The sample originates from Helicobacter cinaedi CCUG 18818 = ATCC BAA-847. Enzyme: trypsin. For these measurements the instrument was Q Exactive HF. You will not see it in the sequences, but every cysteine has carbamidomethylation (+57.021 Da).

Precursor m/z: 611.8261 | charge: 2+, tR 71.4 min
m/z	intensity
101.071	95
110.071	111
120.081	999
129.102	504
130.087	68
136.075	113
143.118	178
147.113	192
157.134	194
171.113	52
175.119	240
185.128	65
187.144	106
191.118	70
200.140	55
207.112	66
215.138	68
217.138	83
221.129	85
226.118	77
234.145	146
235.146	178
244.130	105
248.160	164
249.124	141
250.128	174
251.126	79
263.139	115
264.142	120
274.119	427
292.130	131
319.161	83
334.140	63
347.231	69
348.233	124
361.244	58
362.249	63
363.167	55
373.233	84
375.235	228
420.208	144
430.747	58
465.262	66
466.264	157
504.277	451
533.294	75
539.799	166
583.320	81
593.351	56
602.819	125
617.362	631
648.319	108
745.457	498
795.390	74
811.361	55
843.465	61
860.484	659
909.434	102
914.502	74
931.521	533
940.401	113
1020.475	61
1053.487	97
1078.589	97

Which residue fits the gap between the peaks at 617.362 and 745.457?
It works out to 128.095, which fits lysine (K) (residue mass 128.095).

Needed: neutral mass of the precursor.
In daltons, 1221.638, from (m/z − 1.00728) × 2.

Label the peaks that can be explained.
mz,ion
175.119,y1
375.235,y3
504.277,y4
617.362,y5
745.457,y6
373.233,y6^2
860.484,y7
430.747,y7^2
931.521,y8
466.264,y8^2
1078.589,y9
539.799,y9^2
583.320,y10^2
292.130,b3
363.167,b4
843.465,y7-NH3
914.502,y8-NH3
274.119,b3-H2O
602.819,p-H2O^2
244.130,int. DK
334.140,int. FAD
120.081,imm F

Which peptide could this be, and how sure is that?
GSFADKIESLR 99%

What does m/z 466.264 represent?
The peak at m/z 466.264 is the ion y8^2, which here means the last 8 residues (ADKIESLR), charge 2+.

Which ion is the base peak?
m/z 120.081, ion imm F, the immonium ion of phenylalanine.

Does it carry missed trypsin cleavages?
missed=1; after K6.

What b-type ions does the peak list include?
b3 and b4.